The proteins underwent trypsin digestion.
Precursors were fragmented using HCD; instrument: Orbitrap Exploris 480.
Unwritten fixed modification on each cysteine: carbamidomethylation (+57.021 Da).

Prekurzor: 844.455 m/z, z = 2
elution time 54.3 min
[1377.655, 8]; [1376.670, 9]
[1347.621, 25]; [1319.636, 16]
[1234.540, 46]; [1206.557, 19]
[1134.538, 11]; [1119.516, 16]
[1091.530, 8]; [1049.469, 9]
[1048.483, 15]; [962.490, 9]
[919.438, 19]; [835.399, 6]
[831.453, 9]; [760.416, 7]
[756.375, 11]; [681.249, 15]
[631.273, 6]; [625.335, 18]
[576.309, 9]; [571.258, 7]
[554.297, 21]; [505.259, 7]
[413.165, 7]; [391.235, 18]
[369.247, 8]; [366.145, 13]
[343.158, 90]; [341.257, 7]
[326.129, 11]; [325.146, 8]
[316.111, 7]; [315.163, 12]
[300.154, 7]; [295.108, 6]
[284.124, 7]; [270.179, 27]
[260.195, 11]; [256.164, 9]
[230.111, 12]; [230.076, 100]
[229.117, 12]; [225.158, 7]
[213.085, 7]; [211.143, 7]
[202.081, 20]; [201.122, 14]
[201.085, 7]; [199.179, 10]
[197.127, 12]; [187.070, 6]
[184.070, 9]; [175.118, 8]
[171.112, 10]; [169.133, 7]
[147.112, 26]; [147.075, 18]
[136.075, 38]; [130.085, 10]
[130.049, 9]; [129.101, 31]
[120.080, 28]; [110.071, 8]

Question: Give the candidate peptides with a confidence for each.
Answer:
1) LGVVLDEMAAIAGDSVK [0.99]

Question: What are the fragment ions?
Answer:
mz,ion
129.101,y1-H2O
130.085,y1-NH3
147.112,y1
171.112,b2
270.179,b3
369.247,b4
505.259,y5
760.416,y8
831.453,y9
962.490,y10
1091.530,y11
1206.557,y12
1319.636,y13

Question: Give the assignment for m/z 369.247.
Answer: m/z 369.247 is assigned as b4, that is, the first 4 residues (LGVV), charge 1+.

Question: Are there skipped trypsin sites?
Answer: Missed cleavages: none.